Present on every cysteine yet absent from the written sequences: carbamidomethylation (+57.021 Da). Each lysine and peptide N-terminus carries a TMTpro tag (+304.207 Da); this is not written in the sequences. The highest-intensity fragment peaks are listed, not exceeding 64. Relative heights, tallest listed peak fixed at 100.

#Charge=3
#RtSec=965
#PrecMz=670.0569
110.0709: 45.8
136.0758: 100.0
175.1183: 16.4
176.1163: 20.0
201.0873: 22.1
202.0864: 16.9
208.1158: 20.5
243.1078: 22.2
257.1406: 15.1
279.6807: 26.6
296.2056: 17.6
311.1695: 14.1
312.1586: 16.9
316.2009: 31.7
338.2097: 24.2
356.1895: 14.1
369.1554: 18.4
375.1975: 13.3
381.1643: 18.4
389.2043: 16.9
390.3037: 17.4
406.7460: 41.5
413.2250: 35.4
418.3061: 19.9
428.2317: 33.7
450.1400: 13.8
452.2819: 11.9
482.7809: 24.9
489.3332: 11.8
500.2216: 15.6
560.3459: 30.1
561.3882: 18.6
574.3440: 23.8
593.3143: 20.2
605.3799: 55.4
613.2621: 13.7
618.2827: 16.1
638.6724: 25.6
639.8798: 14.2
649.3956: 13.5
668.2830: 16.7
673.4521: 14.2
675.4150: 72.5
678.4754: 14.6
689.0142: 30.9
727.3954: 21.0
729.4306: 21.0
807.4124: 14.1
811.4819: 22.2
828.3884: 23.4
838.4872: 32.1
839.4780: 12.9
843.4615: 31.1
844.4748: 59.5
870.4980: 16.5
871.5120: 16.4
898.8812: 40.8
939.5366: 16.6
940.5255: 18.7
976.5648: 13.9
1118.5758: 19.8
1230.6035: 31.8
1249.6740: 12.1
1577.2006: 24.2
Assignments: imm Y 136.0758, y1 175.1183, y3 375.1975, a1 390.3037, y7-H2O++ 413.2250, b1 418.3061, b3 675.4150, y6 729.4306, b4 838.4872, y7 843.4615, y8-NH3 939.5366
Suggested sequence: LWAYLTINQLLAER (confidence 0.98)
Modified residues: only the fixed ones | Molecular formula: C88[13C]7H151N21[15N]2O24 | Source protein: Inter-alpha-trypsin inhibitor heavy chain H2 (ITIH2, P19823) | Observed mass: 2007.149 Da | Residues whose order the peaks leave open: W2-A3, L5-I7, Q9-L11, A12-E13

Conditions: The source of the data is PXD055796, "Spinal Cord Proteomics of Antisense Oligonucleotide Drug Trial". The analysed material came from Homo sapiens. Experimental condition: run type: fraction series; material: spinal cord tissue; extract: high-pH reversed-phase peptide fraction; fraction: 54. For digestion, trypsin was used. Fragmentation: HCD; instrument: Orbitrap Astral.